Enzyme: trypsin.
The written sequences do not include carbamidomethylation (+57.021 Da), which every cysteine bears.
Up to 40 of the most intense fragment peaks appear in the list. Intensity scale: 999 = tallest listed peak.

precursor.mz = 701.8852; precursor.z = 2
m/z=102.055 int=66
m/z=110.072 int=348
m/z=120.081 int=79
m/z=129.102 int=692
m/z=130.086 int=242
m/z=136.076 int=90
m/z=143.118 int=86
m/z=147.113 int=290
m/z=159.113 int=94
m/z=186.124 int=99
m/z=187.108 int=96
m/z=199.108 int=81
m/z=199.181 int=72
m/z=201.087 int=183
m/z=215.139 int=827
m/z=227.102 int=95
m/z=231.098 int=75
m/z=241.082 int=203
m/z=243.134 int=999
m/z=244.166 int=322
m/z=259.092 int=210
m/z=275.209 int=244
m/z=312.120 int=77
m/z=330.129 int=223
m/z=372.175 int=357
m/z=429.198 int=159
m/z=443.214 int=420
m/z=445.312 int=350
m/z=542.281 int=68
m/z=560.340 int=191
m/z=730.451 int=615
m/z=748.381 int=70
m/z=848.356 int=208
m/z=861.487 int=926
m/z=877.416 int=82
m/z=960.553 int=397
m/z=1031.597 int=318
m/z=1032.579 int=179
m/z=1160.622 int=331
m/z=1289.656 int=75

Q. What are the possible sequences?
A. IEEAVMGIDGIKK
Est. probability: 0.99

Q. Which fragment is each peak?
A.
102.055	Imm-E
129.102	y1-H2O
130.086	y1-NH3
147.113	y1
201.087	int(EA)
215.139	a2
231.098	int(EE-CO)
241.082	int(EE-H2O)
243.134	b2
259.092	int(EE)
275.209	y2
312.120	int(EEA-H2O)
330.129	int(EEA)
372.175	b3
429.198	int(EEAV)
443.214	b4
445.312	y4
542.281	b5
560.340	y5
730.451	y7
861.487	y8
960.553	y9
1031.597	y10
1160.622	y11
1289.656	y12

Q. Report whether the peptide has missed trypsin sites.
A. 1; cleavage was missed after K12.

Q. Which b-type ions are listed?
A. b2, b3, b4 and b5.

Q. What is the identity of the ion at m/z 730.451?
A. The annotation at m/z 730.451 is y7, which stands for the last 7 residues (GIDGIKK), charge 1+.

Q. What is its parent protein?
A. Acriflavin resistance protein (B0X41_04870, A0AB36KC38, Helicobacter pylori), residues 65 to 77 (not unique: other genes encoding it, 29).